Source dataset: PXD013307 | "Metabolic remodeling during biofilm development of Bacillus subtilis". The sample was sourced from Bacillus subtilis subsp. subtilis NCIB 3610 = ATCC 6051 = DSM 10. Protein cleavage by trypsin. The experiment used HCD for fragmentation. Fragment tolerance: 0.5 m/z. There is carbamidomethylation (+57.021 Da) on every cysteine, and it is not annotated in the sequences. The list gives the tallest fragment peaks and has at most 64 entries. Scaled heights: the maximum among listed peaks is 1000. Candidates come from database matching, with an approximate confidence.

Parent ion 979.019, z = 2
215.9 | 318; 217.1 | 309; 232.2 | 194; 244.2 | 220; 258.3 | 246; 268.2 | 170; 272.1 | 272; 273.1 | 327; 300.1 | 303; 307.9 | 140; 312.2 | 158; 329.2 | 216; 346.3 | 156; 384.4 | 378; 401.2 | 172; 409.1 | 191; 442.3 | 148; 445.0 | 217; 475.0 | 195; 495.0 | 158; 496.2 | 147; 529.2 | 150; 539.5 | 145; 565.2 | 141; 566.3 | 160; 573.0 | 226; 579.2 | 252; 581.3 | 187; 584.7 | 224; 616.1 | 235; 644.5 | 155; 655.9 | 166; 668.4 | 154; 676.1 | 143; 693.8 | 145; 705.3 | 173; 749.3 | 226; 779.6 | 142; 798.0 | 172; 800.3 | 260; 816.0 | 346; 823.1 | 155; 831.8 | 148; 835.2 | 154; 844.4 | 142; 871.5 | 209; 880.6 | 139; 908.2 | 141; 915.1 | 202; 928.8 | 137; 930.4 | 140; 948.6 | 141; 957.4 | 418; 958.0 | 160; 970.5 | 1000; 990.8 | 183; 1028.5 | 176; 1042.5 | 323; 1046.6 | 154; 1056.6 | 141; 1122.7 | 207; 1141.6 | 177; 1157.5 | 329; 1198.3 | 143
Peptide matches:
  TNPFRAEVLENLNLNGR | 99%
Mods: none
Elemental formula: C84H137N27O27
Monoisotopic mass: 1956.0177 Da
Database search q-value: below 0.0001
From protein: Sulfite reductase [NADPH] flavoprotein alpha-component (cysJ, O32214)
Species: Bacillus subtilis
What each peak is:
| m/z | ion |
|---|---|
| 816.0 | b7 |
| 1157.5 | b10 |
| 1042.5 | y9 |
| 215.9 | b2 |
| 800.3 | y7 |
| 616.1 | b5 |
| 573.0 | y5 |
| 749.3 | y13++ |
| 871.5 | y15++ |
| 915.1 | b8 |
| 232.2 | y2 |
| 1141.6 | y10 |
| 1028.5 | b9 |